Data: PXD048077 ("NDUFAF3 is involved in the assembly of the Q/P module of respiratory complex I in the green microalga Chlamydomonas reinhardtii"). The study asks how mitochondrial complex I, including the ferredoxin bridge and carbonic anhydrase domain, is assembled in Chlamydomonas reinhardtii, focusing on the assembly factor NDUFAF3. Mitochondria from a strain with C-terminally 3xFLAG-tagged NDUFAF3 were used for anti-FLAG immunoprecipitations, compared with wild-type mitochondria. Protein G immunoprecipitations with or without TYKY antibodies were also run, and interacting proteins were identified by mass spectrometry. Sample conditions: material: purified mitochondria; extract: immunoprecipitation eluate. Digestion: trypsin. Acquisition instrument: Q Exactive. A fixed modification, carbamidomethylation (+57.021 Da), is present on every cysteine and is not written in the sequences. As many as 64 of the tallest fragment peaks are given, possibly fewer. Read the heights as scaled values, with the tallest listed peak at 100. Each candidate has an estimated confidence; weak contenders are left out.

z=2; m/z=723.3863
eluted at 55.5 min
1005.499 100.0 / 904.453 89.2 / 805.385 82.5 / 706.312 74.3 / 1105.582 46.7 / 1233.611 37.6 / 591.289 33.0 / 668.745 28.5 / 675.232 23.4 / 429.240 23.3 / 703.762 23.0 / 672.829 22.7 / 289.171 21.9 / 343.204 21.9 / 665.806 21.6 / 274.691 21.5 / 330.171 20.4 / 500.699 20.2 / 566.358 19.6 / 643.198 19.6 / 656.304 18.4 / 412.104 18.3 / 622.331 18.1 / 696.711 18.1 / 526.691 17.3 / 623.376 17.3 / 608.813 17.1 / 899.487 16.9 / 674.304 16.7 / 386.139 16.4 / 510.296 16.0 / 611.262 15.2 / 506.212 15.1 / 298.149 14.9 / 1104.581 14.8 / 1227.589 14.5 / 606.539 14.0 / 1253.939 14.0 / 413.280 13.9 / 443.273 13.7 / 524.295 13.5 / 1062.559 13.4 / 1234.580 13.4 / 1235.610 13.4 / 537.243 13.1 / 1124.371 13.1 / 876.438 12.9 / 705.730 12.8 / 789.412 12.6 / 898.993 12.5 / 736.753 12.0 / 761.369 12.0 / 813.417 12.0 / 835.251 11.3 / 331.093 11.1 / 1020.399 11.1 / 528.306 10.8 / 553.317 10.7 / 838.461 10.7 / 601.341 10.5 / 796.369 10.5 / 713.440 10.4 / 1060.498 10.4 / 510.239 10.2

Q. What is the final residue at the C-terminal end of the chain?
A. The residue is arginine (R).

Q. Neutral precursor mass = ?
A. Mass (neutral) 1444.758 Da, computed as (m/z − 1.00728) × 2.

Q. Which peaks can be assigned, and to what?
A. 1005.499 y9; 904.453 y8; 805.385 y7; 706.312 y6; 1233.611 y11; 591.289 y5; 623.376 b6-H2O

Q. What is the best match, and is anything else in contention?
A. LVEVTVVDMN[Deamidated]GIR
Reliability: 0.90

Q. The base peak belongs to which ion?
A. Identity of m/z 1005.499: y9 - the last 9 residues (TVVDMNGIR), charge 1+.

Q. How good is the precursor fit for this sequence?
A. Computed m/z 723.3871, giving -1.0 ppm error.

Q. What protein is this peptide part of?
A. Mitochondrial NADH:ubiquinone oxidoreductase 19 kDa subunit (CHLRE_02g100200v5, Q6QAY1), residues 52 to 64.

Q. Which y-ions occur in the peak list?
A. y5, y6, y7, y8, y9 and y11.